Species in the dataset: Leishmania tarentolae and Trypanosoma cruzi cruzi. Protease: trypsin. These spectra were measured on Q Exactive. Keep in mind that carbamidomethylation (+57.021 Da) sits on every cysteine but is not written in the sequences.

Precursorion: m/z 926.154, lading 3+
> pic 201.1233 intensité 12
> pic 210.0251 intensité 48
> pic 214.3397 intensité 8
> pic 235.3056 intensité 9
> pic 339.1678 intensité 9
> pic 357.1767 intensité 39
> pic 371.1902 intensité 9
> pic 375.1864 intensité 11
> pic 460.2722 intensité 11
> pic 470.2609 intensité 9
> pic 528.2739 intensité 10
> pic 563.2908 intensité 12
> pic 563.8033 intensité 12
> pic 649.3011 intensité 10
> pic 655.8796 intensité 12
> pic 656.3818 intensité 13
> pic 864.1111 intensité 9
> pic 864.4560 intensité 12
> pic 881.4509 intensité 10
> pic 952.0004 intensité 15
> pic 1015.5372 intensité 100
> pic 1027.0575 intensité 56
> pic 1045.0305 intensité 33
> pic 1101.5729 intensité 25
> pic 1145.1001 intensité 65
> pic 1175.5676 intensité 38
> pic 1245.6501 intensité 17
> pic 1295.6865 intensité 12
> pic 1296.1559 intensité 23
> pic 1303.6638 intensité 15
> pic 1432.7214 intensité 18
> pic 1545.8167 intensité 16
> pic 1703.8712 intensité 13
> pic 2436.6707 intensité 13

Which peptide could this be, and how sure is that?
SVTSLSIADAKSAIEKCPGLVQTNMR, firm, 99%

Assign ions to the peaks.
201.1233 [internal VT], 357.1767 [b4-H2O+], 371.1902 [internal IADA], 375.1864 [b4+], 470.2609 [b5-H2O+], 649.3011 [y5+], 881.4509 [b17++], 952.0004 [y17++], 1015.5372 [y9+], 1045.0305 [y19++], 1101.5729 [y20++], 1145.1001 [y21++], 1175.5676 [y10+], 1295.6865 [y24++], 1303.6638 [y11+], 1432.7214 [y12+], 1545.8167 [y13+], 1703.8712 [y15+]

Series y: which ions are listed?
y5, y9, y10, y11, y12, y13, y15, y17, y19, y20, y21 and y24.

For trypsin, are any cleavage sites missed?
2 (after K11 and K16).

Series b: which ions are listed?
b4 and b17.